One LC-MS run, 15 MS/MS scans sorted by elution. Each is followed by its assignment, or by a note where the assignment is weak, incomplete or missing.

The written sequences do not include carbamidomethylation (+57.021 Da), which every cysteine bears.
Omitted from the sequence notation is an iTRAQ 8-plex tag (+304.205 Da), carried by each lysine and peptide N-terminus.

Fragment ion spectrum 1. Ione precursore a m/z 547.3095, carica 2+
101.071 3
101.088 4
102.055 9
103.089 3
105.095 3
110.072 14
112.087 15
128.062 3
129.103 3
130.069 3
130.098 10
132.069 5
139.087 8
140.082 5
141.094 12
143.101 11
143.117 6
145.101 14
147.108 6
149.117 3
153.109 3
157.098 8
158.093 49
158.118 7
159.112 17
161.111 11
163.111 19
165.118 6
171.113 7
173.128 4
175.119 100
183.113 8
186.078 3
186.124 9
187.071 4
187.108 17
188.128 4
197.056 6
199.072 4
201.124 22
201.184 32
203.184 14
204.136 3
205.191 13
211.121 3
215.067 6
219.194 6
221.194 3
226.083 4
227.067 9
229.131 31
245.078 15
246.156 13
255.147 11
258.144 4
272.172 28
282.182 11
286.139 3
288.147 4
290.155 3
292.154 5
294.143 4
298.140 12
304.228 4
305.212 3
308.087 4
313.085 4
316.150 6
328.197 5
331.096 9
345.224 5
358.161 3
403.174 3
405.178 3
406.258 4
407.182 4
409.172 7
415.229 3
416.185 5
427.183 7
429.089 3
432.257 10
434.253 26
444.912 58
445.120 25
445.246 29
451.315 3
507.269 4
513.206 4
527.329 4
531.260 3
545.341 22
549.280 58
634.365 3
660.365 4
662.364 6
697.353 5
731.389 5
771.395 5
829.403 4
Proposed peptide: EDLSVAR, 0.95
Chemical formula: C39[13C]7H80N13[15N]O16
Matched intensity: 38%
Cleavages seen: 6 of 6
Observed mass: 1092.604 Da
Residues the ladder does not order: none
Explained peaks: y1 at 175.119, y2 at 246.156, y3 at 345.224, y4 at 432.257, y5 at 545.341, y6 at 660.365, b1 at 434.253, b2 at 549.280, b3 at 662.364, y1-NH3 at 158.093, y2-NH3 at 229.131, y3-NH3 at 328.197, y4-NH3 at 415.229, y5-H2O at 527.329, b2-H2O at 531.260, b4-H2O at 731.389, a1 at 406.258, a3 at 634.365, internal-SVA at 258.144, internal-DLS-H2O at 298.140, internal-DLS at 316.150, imm. E at 102.055, imm. R-NH3 at 112.087, intact tag at 305.212

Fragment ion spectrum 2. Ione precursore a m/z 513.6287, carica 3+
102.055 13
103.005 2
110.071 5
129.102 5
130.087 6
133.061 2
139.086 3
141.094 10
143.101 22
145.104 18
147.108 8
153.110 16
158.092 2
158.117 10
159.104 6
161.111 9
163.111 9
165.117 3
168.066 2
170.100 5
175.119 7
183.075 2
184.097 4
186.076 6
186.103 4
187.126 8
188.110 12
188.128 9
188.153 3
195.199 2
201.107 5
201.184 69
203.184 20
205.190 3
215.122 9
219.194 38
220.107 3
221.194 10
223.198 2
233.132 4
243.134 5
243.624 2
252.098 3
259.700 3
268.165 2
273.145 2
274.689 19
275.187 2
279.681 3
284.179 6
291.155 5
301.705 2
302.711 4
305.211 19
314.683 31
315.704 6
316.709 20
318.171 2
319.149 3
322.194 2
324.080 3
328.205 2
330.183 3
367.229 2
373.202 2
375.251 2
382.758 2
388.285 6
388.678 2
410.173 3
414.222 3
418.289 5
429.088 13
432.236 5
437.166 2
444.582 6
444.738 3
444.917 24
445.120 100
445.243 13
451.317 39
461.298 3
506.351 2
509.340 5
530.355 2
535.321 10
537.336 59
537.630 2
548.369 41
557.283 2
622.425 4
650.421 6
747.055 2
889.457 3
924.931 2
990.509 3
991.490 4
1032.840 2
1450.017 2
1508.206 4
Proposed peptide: GEGVQNQAK, 0.55; else something else, 0.45
Observed mass: 1537.864 Da
Explained peaks: y1 at 451.317, y3 at 650.421, b6 at 889.457, imm. E at 102.055, intact tag at 305.211

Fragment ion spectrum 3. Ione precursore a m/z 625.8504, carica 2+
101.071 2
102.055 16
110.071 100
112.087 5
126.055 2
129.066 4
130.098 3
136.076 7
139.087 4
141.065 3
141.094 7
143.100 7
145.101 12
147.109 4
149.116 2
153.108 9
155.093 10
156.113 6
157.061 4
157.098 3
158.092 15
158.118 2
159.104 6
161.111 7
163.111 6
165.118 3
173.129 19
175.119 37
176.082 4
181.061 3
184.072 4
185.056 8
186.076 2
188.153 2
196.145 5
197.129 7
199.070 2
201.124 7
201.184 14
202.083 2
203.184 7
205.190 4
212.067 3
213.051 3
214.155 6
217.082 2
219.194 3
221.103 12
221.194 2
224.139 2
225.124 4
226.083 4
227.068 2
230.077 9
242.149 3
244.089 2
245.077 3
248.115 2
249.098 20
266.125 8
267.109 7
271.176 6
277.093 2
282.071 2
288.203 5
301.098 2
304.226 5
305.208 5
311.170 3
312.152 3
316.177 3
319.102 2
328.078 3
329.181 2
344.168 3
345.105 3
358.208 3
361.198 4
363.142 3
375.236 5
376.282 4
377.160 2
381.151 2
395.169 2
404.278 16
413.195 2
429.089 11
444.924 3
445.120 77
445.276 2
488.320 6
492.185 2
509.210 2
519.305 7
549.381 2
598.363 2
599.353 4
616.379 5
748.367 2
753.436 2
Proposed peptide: none found
Observed mass: 1249.686 Da

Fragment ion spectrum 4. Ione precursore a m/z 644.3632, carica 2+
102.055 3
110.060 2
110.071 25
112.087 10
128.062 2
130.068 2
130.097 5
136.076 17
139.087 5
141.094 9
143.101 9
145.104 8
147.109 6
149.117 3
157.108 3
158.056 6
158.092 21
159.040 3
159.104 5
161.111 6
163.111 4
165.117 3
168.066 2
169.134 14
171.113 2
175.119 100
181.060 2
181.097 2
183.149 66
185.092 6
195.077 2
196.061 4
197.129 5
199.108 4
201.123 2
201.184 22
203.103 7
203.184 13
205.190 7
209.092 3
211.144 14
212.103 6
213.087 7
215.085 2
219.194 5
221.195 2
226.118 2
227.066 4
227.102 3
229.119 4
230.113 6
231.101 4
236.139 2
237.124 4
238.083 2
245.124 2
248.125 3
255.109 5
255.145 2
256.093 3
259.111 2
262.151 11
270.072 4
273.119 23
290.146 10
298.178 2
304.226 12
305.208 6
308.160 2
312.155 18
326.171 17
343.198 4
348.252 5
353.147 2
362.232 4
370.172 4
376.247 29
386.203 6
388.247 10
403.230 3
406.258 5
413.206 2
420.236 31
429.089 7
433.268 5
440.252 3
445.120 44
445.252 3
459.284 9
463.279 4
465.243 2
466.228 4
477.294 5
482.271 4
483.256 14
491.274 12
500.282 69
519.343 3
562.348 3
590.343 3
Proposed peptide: ATPVDPIDR, 0.95
Chemical formula: C49[13C]7H94N15[15N]O18
Matched intensity: 39%
Cleavages seen: 7 of 8
Observed mass: 1286.712 Da
Residues the ladder does not order: P3-V4
Explained peaks: y1 at 175.119, y2 at 290.146, y3 at 403.230, y4 at 500.282, y5^2 at 308.160, b1 at 376.247, b2 at 477.294, y1-H2O at 157.108, y1-NH3 at 158.092, y2-NH3 at 273.119, y3-NH3 at 386.203, y4-H2O at 482.271, y4-NH3 at 483.256, b2-H2O at 459.284, a1 at 348.252, internal-TPV at 298.178, internal-PVD at 312.155, internal-DPI at 326.171, internal-TPVD at 413.206, imm. R-NH3 at 112.087, intact tag at 305.208

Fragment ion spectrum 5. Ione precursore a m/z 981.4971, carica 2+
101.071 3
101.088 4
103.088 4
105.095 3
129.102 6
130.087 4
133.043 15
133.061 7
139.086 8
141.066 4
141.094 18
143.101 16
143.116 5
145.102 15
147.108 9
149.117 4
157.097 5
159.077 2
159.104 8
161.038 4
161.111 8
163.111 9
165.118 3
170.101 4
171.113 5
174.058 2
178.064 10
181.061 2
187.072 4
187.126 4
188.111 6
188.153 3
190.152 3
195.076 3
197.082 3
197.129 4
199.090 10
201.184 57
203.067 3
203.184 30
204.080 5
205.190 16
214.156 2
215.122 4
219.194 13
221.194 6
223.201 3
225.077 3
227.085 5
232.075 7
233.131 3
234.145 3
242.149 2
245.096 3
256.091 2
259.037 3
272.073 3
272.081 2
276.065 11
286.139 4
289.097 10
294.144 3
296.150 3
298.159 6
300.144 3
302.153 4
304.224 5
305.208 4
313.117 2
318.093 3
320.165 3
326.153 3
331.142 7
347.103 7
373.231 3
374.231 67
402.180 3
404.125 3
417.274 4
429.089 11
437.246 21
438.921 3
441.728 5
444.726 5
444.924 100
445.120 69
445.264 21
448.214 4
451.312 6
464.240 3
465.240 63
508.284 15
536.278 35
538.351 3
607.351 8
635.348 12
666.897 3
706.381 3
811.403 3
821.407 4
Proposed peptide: CAVADCQLSDSK, 0.99
Chemical formula: C66[13C]14H136N22[15N]2O28S2
Matched intensity: 20%
Cleavages seen: 7 of 11
Observed mass: 1960.980 Da
Residues the ladder does not order: C6-D10
Explained peaks: y1 at 451.312, y2 at 538.351, b1 at 465.240, b2 at 536.278, b3 at 635.348, b4 at 706.381, b5 at 821.407, a1 at 437.246, a2 at 508.284, a3 at 607.351, imm. Q at 101.071, imm. C(cam) at 133.043, intact tag at 305.208

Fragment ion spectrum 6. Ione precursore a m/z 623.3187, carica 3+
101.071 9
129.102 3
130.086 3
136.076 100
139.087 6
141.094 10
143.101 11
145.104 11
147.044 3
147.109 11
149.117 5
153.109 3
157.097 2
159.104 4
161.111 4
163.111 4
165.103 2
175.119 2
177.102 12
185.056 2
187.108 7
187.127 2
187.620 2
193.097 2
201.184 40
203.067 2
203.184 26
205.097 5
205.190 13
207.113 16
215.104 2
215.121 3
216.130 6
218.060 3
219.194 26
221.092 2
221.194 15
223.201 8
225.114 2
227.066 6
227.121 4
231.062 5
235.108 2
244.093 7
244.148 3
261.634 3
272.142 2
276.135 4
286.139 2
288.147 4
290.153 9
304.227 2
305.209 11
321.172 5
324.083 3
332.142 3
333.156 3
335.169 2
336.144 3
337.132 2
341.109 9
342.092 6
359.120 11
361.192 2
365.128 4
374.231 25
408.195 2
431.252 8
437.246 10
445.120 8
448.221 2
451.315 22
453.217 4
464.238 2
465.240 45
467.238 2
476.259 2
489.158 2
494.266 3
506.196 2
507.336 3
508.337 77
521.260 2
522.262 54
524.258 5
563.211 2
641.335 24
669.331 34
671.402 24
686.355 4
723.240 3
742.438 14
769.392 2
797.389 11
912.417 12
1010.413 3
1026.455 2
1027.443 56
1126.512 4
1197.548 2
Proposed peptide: CGFQDDVAYGK, 0.99
Chemical formula: C68[13C]14H126N20[15N]2O25S
Matched intensity: 61%
Cleavages seen: 10 of 10
Observed mass: 1866.934 Da
Residues the ladder does not order: none
Explained peaks: y1 at 451.315, y2 at 508.337, y3 at 671.402, y4 at 742.438, b1 at 465.240, b2 at 522.262, b3 at 669.331, b4 at 797.389, b5 at 912.417, b6 at 1027.443, b7 at 1126.512, b8 at 1197.548, b6-NH3 at 1010.413, a1 at 437.246, a2 at 494.266, a3 at 641.335, a4 at 769.392, internal-GF-CO at 177.102, internal-DV-CO at 187.108, internal-YG-CO at 193.097, internal-DD-CO at 203.067, internal-GF at 205.097, internal-AY-CO at 207.113, internal-DV at 215.104, internal-YG at 221.092, internal-DD at 231.062, internal-AY at 235.108, internal-QD at 244.093, internal-FQ at 276.135, internal-DVA at 286.139, internal-GFQ at 333.156, internal-QDD at 359.120, imm. Q at 101.071, imm. Y at 136.076, intact tag at 305.209

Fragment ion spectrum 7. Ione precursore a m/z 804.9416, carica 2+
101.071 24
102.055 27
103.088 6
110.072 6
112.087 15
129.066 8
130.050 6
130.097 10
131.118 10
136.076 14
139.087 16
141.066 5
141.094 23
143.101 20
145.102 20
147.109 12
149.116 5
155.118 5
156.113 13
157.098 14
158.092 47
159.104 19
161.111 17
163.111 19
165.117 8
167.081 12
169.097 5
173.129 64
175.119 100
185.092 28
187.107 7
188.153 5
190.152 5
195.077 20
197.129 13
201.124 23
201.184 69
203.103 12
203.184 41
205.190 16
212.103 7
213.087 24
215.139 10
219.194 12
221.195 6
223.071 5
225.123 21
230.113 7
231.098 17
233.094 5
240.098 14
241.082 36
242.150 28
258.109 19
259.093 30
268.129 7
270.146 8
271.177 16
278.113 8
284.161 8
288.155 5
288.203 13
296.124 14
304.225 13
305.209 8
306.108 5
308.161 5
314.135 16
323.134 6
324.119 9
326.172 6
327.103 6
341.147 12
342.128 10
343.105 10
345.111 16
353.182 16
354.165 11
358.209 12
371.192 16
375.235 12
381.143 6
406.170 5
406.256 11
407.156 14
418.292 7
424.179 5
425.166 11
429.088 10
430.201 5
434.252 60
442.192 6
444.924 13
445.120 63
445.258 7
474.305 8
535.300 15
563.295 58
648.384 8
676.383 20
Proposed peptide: EELQETTVSLR, 0.99
Chemical formula: C61[13C]7H117N18[15N]O25
Matched intensity: 30%
Cleavages seen: 7 of 10
Observed mass: 1607.869 Da
Residues the ladder does not order: Q4-T7
Explained peaks: y1 at 175.119, y2 at 288.203, y3 at 375.235, y4 at 474.305, b1 at 434.252, b2 at 563.295, b3 at 676.383, y1-NH3 at 158.092, y2-NH3 at 271.177, y3-NH3 at 358.209, a2 at 535.300, a3 at 648.384, internal-TVS-H2O at 270.146, internal-TVS at 288.155, internal-ELQ-H2O at 353.182, internal-ELQ at 371.192, imm. Q at 101.071, imm. E at 102.055, imm. R-NH3 at 112.087, intact tag at 305.209

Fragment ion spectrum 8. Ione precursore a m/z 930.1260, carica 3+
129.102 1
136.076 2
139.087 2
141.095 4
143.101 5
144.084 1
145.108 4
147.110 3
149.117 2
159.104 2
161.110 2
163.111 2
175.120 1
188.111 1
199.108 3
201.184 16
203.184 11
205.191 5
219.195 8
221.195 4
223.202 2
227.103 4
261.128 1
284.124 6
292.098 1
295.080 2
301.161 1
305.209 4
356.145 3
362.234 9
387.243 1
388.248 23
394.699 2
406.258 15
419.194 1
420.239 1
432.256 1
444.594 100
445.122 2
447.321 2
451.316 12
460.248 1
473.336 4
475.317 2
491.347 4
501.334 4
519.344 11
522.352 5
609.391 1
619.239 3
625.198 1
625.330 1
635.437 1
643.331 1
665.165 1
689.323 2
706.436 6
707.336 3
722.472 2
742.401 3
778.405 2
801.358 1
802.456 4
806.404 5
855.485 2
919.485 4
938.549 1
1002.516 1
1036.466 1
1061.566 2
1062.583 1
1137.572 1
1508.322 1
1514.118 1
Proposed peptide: not identified
Observed mass: 2787.356 Da

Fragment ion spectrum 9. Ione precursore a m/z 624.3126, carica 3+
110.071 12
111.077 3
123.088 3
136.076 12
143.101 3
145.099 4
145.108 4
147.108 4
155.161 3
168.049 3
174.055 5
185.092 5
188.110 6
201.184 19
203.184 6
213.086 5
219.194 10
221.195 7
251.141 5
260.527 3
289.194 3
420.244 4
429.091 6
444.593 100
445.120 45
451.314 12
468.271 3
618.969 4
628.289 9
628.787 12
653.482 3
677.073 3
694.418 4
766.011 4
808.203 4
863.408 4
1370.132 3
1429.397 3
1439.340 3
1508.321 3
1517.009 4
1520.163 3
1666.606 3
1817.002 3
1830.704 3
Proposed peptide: unidentified
Observed mass: 1869.916 Da

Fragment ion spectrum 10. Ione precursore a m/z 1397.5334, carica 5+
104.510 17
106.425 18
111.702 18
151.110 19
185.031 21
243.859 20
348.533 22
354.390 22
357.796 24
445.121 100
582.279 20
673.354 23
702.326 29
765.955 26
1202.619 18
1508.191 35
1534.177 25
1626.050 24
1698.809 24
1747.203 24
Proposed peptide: unknown
Observed mass: 6982.631 Da

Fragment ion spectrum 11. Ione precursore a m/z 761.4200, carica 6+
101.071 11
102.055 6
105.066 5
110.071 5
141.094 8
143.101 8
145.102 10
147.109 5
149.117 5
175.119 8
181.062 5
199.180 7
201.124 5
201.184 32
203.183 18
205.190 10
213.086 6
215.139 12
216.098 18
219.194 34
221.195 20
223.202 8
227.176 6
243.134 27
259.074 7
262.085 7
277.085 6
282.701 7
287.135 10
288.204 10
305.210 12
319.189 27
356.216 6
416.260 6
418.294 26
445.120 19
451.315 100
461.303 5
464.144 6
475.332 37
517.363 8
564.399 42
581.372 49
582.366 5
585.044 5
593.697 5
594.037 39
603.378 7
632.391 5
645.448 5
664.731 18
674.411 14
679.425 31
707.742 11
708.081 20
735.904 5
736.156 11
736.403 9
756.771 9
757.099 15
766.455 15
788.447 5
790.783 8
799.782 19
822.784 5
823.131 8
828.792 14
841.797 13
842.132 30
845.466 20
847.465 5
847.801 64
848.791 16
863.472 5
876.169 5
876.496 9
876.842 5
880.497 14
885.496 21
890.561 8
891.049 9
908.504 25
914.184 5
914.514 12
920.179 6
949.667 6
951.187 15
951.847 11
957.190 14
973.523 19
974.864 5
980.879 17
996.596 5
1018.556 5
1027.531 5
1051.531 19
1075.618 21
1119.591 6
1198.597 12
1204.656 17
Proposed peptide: IVKPNGEKPDEFESGISQALLELEM[Oxidation]NSDLK, 0.90
Chemical formula: C173[13C]28H332N48[15N]4O64S
Matched intensity: 26%
Cleavages seen: 11 of 29
Observed mass: 4562.476 Da
Residues the ladder does not order: P4-G15, I16-S17, Q18-E24
Explained peaks: y1 at 451.315, y2 at 564.399, y2^2 at 282.701, y3 at 679.425, y4 at 766.455, y5 at 880.497, y6 at 1027.531, b1 at 418.294, b2 at 517.363, b3 at 949.667, b3^2 at 475.332, b15^3 at 847.465, b17^3 at 914.184, y5-NH3 at 863.472, internal-SQA at 287.135, internal-LLE at 356.216, internal-M[Oxidation]NSD at 464.144, imm. Q at 101.071, imm. E at 102.055, intact tag at 305.210, b17^3 M+1 at 914.514
Likely co-fragmented peptide: GQIAFDDFIQGCIVLQR [z=3] - y1 at 175.119, y3 at 416.260, b3 at 603.378, b4 at 674.411, y6 at 788.447, y7 at 845.466, y8 at 973.523, b7 at 1051.531, b8 at 1198.597

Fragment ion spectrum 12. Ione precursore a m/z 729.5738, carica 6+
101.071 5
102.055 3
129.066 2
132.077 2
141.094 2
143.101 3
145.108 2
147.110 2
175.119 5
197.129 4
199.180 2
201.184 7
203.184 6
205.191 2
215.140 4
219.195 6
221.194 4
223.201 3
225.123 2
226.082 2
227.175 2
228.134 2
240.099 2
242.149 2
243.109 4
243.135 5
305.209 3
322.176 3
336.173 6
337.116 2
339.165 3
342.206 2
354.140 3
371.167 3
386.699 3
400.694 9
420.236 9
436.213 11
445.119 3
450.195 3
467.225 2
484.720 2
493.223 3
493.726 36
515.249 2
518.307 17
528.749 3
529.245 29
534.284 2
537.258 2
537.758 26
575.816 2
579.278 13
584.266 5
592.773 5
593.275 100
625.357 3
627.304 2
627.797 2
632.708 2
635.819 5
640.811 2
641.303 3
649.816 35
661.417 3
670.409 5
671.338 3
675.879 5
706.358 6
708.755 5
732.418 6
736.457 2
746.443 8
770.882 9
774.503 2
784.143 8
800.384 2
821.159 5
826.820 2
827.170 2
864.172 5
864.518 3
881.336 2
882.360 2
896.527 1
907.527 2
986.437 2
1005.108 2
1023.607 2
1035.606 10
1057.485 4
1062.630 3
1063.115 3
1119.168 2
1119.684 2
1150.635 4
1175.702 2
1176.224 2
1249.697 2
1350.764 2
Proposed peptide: NGGHEADAQILELNQQLLDLKLTVDGLEKER, 0.99
Chemical formula: C169[13C]21H319N52[15N]3O61
Matched intensity: 26%
Cleavages seen: 17 of 30
Observed mass: 4371.399 Da
Residues the ladder does not order: N1-D7, I10-L13, N14-Q15, G26-E28, K29-E30
Explained peaks: y1 at 175.119, y3 at 736.457, y6 at 1035.606, y6^2 at 518.307, y7 at 1150.635, y7^2 at 575.816, y8 at 1249.697, y8^2 at 625.357, y9 at 1350.764, y9^2 at 675.879, y10^2 at 732.418, y11^3 at 632.708, y12^2 at 1005.108, y12^3 at 670.409, y13^2 at 1062.630, y13^3 at 708.755, y14^2 at 1119.168, y14^3 at 746.443, y15^2 at 1175.702, y15^3 at 784.143, y16^3 at 826.820, y18^3 at 907.527, b7^2 at 493.223, b8^2 at 528.749, b9^2 at 592.773, b7-NH3^2 at 484.720, b9-NH3^2 at 584.266, b10-NH3^2 at 640.811, internal-LLD at 342.206, internal-NQQ at 371.167, internal-DLK at 661.417, internal-LDLK at 774.503, imm. Q at 101.071, imm. E at 102.055, intact tag at 305.209, b10-NH3^2 M+1 at 641.303, y13^2 M+1 at 1063.115, y14^2 M+1 at 1119.684

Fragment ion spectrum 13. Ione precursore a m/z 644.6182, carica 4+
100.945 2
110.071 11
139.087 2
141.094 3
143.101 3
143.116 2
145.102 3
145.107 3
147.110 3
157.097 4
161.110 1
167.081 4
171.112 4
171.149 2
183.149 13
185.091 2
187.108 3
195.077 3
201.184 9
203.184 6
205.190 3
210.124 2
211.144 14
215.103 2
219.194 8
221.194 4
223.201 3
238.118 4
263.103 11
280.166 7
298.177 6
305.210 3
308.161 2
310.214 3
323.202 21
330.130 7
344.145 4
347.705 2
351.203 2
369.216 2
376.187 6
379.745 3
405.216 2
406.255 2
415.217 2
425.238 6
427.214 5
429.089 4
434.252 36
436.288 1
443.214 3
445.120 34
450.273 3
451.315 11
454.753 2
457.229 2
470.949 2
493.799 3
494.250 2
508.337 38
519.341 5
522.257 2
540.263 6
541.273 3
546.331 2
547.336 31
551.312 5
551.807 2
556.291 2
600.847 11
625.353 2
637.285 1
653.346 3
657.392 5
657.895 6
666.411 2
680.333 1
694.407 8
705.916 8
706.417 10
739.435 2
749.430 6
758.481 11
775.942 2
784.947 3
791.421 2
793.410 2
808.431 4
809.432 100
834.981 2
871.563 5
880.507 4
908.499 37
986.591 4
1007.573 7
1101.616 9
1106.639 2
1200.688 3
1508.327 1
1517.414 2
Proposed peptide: ELFDVVASPLVDDLIHGK, 0.99
Chemical formula: C104[13C]14H191N27[15N]2O34
Matched intensity: 78%
Cleavages seen: 17 of 17
Observed mass: 2574.444 Da
Residues the ladder does not order: none
Explained peaks: y1 at 451.315, y2 at 508.337, y3^2 at 323.202, y4 at 758.481, y4^2 at 379.745, y5 at 871.563, y5^2 at 436.288, y6 at 986.591, y6^2 at 493.799, y7 at 1101.616, y7^2 at 551.312, y8 at 1200.688, y8^2 at 600.847, y9^2 at 657.392, y10^2 at 705.916, y10^3 at 470.949, y11^2 at 749.430, y12^2 at 784.947, b1 at 434.252, b2 at 547.336, b3 at 694.407, b4 at 809.432, b5 at 908.499, b6 at 1007.573, y12-H2O^2 at 775.942, b4-H2O at 791.421, a1 at 406.255, a2 at 519.341, a3 at 666.411, a5 at 880.507, internal-VA-CO at 143.116, internal-SP-CO at 157.097, internal-SP-H2O at 167.081, internal-VA at 171.112, internal-PL-CO at 183.149, internal-SP at 185.091, internal-DV-CO at 187.108, internal-PL at 211.144, internal-DV at 215.103, internal-FD at 263.103, internal-SPL-H2O at 280.166, internal-SPL at 298.177, internal-PLV at 310.214, internal-VDD at 330.130, internal-DDL at 344.145, internal-ASPL at 369.216, internal-LFD at 376.187, internal-PLVD at 425.238, internal-LVDD at 443.214, internal-DDLI at 457.229, internal-PLVDD at 540.263, internal-PLVDDL at 653.346, imm. H at 110.071, intact tag at 305.210, internal-PLVDD M+1 at 541.273, y7^2 M+1 at 551.807, y9^2 M+1 at 657.895, y10^2 M+1 at 706.417

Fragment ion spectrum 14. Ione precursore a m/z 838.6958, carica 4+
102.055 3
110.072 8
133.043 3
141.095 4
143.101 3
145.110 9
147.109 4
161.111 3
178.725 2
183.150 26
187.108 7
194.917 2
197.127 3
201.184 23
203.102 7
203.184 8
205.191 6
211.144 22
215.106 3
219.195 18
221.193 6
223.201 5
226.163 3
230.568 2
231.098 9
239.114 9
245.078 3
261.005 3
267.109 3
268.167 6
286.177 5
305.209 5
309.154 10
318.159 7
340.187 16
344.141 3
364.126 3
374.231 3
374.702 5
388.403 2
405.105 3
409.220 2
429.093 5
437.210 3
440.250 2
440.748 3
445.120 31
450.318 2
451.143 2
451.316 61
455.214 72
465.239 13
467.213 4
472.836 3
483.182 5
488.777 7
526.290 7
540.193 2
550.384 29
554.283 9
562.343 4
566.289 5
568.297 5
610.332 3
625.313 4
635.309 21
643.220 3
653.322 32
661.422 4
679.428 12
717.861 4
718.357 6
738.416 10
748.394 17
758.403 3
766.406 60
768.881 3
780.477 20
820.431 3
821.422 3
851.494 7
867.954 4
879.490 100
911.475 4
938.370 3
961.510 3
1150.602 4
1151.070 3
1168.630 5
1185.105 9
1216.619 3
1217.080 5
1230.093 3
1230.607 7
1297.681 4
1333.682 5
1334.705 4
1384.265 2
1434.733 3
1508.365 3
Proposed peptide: CTSLLPLEDVVSVVTHEDCITEVK, 0.99
Chemical formula: C131[13C]14H243N35[15N]2O48S2
Matched intensity: 70%
Cleavages seen: 13 of 23
Observed mass: 3350.754 Da
Residues the ladder does not order: P6-D9, V10-T15, H16-E17, D18-C19
Explained peaks: y1 at 451.316, y1^2 at 226.163, y2 at 550.384, y3 at 679.428, y4 at 780.477, y7 at 1168.630, y9 at 1434.733, y9^2 at 717.861, b1 at 465.239, b2 at 566.289, b3 at 653.322, b4 at 766.406, b5 at 879.490, b9 at 1333.682, b19^2 at 1230.093, y3-H2O at 661.422, y7-H2O at 1150.602, b3-H2O at 635.309, b4-H2O at 748.394, a4 at 738.416, a5 at 851.494, internal-LP-CO at 183.150, internal-VS at 187.108, internal-TE-CO at 203.102, internal-LP at 211.144, internal-DV at 215.106, internal-TE at 231.098, internal-TH at 239.114, internal-ED at 245.078, internal-HE at 267.109, internal-VVS-H2O at 268.167, internal-VVS at 286.177, internal-PLE at 340.187, internal-EDV at 344.141, internal-EDC at 405.105, internal-PLED at 455.214, internal-THED at 483.182, internal-PLEDV at 554.283, imm. E at 102.055, imm. H at 110.072, imm. C(cam) at 133.043, intact tag at 305.209, y9^2 M+1 at 718.357, b19^2 M+1 at 1230.607, b9 M+1 at 1334.705

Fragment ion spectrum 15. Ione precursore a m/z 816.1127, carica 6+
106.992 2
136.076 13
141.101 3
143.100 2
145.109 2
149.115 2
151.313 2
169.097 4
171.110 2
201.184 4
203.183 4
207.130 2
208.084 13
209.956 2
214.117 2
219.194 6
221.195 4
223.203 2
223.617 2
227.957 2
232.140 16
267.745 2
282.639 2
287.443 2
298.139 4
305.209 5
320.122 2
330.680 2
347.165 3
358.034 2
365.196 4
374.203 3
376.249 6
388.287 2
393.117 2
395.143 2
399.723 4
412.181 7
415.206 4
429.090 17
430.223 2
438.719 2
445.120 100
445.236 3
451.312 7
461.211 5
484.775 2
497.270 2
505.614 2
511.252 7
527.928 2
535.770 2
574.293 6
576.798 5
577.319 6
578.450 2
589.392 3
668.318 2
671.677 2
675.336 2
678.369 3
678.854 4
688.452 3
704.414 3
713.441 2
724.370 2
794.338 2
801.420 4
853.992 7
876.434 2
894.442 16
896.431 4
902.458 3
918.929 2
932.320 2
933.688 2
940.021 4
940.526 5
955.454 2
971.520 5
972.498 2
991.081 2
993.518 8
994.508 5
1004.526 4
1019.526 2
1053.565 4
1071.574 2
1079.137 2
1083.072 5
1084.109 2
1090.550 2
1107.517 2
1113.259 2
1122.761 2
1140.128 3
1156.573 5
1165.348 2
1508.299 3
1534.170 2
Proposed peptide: ASNTSEVYFDGVKVPAENVLGEVGDGFKVAVNILNNGR, 0.60; else something else, 0.40
Observed mass: 4890.633 Da
Explained peaks: y2 at 232.140, b1 at 376.249, b3 at 577.319, b4 at 678.369, b6 at 894.442, b7 at 993.518, b8 at 1156.573, b14^2 at 1053.565, b6-H2O at 876.434, imm. Y at 136.076, intact tag at 305.209, b7 M+1 at 994.508

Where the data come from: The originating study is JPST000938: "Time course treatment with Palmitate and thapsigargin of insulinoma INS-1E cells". Source organism: Rattus rattus. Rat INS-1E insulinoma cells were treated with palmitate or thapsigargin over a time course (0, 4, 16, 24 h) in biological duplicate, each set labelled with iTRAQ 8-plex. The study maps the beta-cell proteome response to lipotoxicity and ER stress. Enzyme used for proteolysis: trypsin. Recorded with HCD fragmentation (instrument: LTQ Orbitrap Velos).